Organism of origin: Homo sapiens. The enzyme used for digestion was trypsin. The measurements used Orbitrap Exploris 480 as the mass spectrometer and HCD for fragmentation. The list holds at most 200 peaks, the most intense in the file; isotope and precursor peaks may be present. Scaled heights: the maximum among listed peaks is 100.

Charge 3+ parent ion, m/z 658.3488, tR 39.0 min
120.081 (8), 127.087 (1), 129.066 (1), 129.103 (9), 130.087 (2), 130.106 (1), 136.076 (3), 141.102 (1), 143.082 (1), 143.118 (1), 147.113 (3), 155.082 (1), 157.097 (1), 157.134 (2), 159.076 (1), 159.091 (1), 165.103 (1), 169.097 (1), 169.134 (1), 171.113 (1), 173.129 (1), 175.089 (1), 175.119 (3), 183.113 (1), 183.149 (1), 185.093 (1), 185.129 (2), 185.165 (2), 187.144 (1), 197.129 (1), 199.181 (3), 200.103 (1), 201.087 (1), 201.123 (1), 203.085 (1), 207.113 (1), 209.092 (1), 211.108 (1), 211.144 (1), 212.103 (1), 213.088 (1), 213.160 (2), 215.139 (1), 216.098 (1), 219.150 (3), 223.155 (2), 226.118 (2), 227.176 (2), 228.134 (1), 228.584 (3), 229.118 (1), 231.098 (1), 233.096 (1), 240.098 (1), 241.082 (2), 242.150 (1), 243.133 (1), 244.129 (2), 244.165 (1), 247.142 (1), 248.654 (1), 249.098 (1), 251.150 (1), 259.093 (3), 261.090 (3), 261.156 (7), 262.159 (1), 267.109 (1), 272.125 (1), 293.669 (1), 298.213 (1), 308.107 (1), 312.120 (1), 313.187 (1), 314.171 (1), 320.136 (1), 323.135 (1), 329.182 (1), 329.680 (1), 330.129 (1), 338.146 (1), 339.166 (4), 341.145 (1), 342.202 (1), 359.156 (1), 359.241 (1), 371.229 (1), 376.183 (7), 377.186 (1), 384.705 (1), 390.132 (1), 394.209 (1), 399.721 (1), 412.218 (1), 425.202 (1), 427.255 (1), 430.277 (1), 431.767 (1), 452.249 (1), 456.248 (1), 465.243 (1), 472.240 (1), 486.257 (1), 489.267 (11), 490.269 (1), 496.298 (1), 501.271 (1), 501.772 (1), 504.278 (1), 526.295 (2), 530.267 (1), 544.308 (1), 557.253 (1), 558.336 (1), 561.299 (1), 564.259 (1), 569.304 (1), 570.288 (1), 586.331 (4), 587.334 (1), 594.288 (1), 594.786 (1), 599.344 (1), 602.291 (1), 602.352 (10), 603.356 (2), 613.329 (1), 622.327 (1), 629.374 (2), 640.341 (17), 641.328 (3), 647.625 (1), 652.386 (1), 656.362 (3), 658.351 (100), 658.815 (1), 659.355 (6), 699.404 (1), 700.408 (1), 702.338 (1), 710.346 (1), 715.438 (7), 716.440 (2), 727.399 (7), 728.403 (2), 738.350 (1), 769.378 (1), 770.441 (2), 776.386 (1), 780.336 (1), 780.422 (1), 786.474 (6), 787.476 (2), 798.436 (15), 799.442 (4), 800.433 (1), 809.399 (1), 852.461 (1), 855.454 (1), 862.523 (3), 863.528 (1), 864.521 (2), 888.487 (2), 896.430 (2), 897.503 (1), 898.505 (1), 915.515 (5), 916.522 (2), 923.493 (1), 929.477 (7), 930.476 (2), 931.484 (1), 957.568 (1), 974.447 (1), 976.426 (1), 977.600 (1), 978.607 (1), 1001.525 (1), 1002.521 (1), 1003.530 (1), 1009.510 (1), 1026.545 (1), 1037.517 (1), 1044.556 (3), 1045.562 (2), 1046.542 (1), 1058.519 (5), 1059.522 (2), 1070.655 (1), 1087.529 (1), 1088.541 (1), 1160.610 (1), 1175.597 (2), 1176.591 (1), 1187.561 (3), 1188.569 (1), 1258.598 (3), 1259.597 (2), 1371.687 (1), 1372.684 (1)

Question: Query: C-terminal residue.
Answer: Residue: lysine (K).

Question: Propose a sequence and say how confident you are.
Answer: {"KIEDLGAAMEEALILDNK": "high, 99%"}

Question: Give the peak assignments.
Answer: 129.066 (internal-GA) | 129.103 (y1-H2O+) | 130.087 (y1-NH3+) | 130.106 (y1-H2O+ isotope) | 143.082 (internal-AA) | 143.118 (internal-LG-CO) | 147.113 (y1+) | 157.134 (internal-AL-CO) | 171.113 (internal-LG) | 175.089 (internal-AM-CO) | 185.129 (internal-AL) | 199.181 (internal-LI-CO) | 200.103 (internal-GAA) | 201.087 (internal-EA) | 201.123 (internal-DL-CO) | 203.085 (internal-AM) | 215.139 (internal-IE-CO) | 227.176 (internal-LI) | 229.118 (internal-DL) | 231.098 (internal-EE-CO) | 233.096 (internal-ME-CO) | 241.082 (internal-EE-H2O) | 242.150 (internal-LGA) | 243.133 (internal-IE) | 244.129 (y2-NH3+) | 259.093 (internal-EE) | 261.090 (internal-ME) | 261.156 (y2+) | 262.159 (y2+ isotope) | 298.213 (internal-ALI) | 312.120 (internal-EEA-H2O) | 313.187 (internal-LGAA) | 314.171 (internal-EAL) | 330.129 (internal-EEA) | 342.202 (internal-ILD) | 359.156 (y3-NH3+) | 371.229 (b3+) | 376.183 (y3+) | 377.186 (y3+ isotope) | 390.132 (internal-MEE) | 399.721 (b8++) | 427.255 (internal-EALI) | 456.248 (internal-ILDN) | 465.243 (b9++) | 472.240 (y4-NH3+) | 486.257 (b4+) | 489.267 (y4+) | 490.269 (y4+ isotope) | 594.288 (b11++) | 594.786 (b11++ isotope) | 599.344 (b5+) | 602.352 (y5+) | 603.356 (y5+ isotope) | 656.362 (b6+) | 658.351 (parent+++) | 699.404 (a7+) | 715.438 (y6+) | 716.440 (y6+ isotope) | 727.399 (b7+) | 728.403 (b7+ isotope) | 770.441 (a8+) | 780.422 (b8-H2O+) | 786.474 (y7+) | 787.476 (y7+ isotope) | 798.436 (b8+) | 799.442 (b8+ isotope) | 897.503 (y8-H2O+) | 898.505 (y8-H2O+ isotope) | 915.515 (y8+) | 916.522 (y8+ isotope) | 929.477 (b9+) | 930.476 (b9+ isotope) | 931.484 (b9+ 2nd isotope) | 1026.545 (y9-H2O+) | 1044.556 (y9+) | 1045.562 (y9+ isotope) | 1058.519 (b10+) | 1059.522 (b10+ isotope) | 1175.597 (y10+) | 1176.591 (y10+ isotope) | 1187.561 (b11+) | 1188.569 (b11+ isotope) | 1258.598 (b12+) | 1259.597 (b12+ isotope) | 1371.687 (b13+) | 1372.684 (b13+ isotope)
Likely interfering peptide: IVILDEADSMTSAAQAALR (3+, m/z 659.01): 175.119 (y1+) | 213.160 (b2+) | 359.241 (y3+) | 430.277 (y4+) | 558.336 (y5+) | 629.374 (y6+) | 700.408 (y7+) | 888.487 (y9+) | 1087.529 (b10+)